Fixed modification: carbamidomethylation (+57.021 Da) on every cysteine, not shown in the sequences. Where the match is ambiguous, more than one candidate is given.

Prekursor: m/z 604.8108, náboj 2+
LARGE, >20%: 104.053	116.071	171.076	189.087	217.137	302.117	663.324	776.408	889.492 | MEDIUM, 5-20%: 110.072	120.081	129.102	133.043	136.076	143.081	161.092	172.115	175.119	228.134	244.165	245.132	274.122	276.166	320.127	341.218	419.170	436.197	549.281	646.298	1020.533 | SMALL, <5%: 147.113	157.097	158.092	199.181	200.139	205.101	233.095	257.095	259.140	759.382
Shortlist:
1. STMILNLCTR	high, 99%
Modifications: only the fixed ones
Theoretical neutral mass: 1207.6053 Da
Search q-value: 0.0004
Organism: Equus caballus
Peak assignments:
| m/z | ion |
|---|---|
| 104.053 | imm. M |
| 133.043 | imm. C(cam) |
| 158.092 | y1-NH3 |
| 161.092 | a2 |
| 171.076 | b2-H2O |
| 175.119 | y1 |
| 189.087 | b2 |
| 200.139 | int LN-CO |
| 205.101 | int TM-CO |
| 217.137 | int MI-CO |
| 228.134 | int LN |
| 233.095 | int TM |
| 245.132 | int MI |
| 259.140 | y2-NH3 |
| 274.122 | int LC |
| 276.166 | y2 |
| 302.117 | b3-H2O |
| 320.127 | b3 |
| 341.218 | int ILN |
| 419.170 | y3-NH3 |
| 436.197 | y3 |
| 549.281 | y4 |
| 646.298 | y5-NH3 |
| 663.324 | y5 |
| 759.382 | y6-NH3 |
| 776.408 | y6 |
| 889.492 | y7 |
| 1020.533 | y8 |

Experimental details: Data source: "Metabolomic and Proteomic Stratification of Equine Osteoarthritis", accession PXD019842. Source organism: Equus caballus. Conditions of this sample: material: synovial fluid; extract: ProteoMiner depleted. Proteins were proteolysed with trypsin. The peptides were measured on Q Exactive.